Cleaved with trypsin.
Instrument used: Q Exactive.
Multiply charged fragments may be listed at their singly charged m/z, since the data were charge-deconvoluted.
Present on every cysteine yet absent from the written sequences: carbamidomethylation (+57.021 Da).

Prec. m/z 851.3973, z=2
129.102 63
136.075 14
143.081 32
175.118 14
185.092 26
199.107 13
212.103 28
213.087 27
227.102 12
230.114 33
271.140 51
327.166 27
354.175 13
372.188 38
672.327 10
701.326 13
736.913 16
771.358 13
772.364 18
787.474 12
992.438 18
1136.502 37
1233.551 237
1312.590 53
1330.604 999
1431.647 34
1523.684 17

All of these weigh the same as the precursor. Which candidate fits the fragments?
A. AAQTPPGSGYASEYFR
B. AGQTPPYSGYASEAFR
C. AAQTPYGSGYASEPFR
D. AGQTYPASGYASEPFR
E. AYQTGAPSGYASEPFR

Answer: A (AAQTPPGSGYASEYFR). Count of matched b and y ions: 11 for A, 1 for B, 7 for C, 1 for D and 1 for E.

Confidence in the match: confident
Peaks accounted for: 175.118 [y1] | 701.326 [y5] | 772.364 [y6] | 992.438 [y8] | 1136.502 [y10] | 1233.551 [y11] | 1330.604 [y12] | 1431.647 [y13] | 143.081 [b2] | 271.140 [b3] | 372.188 [b4] | 1312.590 [y12-H2O] | 771.358 [y14-H2O++] | 354.175 [b4-H2O] | 199.107 [int. TP] | 212.103 [int. QT-H2O] | 230.114 [int. QT] | 327.166 [int. QTP] | 136.075 [imm Y]